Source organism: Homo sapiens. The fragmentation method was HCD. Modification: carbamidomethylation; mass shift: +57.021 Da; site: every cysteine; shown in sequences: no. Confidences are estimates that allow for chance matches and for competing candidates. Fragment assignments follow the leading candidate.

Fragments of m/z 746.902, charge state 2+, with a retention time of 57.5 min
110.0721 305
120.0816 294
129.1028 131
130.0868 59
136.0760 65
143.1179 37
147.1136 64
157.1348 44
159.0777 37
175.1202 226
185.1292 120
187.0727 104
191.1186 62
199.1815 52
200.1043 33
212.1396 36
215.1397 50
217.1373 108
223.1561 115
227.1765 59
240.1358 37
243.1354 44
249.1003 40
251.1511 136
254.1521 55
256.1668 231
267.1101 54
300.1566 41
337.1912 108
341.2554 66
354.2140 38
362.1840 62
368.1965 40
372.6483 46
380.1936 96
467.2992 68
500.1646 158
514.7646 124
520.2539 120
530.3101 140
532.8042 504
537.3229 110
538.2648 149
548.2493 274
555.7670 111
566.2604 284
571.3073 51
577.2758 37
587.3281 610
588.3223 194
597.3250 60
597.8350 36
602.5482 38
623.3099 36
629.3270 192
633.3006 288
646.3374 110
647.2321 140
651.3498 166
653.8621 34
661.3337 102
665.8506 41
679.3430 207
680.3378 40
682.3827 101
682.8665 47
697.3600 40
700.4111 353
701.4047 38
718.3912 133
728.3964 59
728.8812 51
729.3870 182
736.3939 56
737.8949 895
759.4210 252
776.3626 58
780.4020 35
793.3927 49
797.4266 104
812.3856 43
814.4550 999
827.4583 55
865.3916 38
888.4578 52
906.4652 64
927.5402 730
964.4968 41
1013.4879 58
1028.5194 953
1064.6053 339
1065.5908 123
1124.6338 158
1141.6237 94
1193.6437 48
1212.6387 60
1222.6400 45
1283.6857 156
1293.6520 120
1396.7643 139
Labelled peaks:
y1	175.1202
y5	530.3101
y6	587.3281
y7	700.4111
y8	814.4550
y9	927.5402
y10	1064.6053
y10^2	532.8042
y11	1193.6437
y11^2	597.3250
y12^2	653.8621
y13^2	682.3827
b2	187.0727
b3	300.1566
b5	566.2604
b6	679.3430
b7	793.3927
b8	906.4652
y8-17	797.4266
y11-18^2	588.3223
b5-18	548.2493
b6-18	661.3337
b7-17	776.3626
b8-18	888.4578
a2	159.0777
a5	538.2648
a6	651.3498
precursor-18^2	737.8949
internal-AI-28	157.1348
internal-AI	185.1292
internal-LE-28	215.1397
internal-HL-28	223.1561
internal-LE	243.1354
internal-EH-18	249.1003
internal-HL	251.1511
internal-EH	267.1101
internal-LEH-18	362.1840
internal-LEH	380.1936
immonium H	110.0721
Suggested sequence: EGLEHLNLGGNAIR
Reliability: near certain, 99%
Modifications: none
Monoisotopic mass: 1491.7794 Da
Explained intensity: 56%
Bonds covered: 10 of 13
Source protein: Leucine-rich repeats and immunoglobulin-like domains protein 1 (LRIG1, Q96JA1)
Residues: 406-419
Protein's organism: Homo sapiens
Order taken from the database: G10-I13